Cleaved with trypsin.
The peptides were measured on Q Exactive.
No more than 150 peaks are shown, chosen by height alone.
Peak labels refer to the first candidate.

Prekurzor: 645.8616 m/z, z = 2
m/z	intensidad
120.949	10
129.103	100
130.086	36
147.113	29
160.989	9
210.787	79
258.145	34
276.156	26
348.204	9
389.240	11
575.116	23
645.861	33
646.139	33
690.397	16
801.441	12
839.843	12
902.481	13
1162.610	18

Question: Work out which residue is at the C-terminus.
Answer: It is lysine (K).

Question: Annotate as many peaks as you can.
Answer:
y1: 147.113
y2: 276.156
y3: 389.240
y6: 690.397
y10: 1162.610
b8: 902.481
y1-H2O: 129.103
y1-NH3: 130.086
y2-H2O: 258.145
prec 2+: 645.861

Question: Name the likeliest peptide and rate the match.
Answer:
  KTEEISTIIEK [very strong]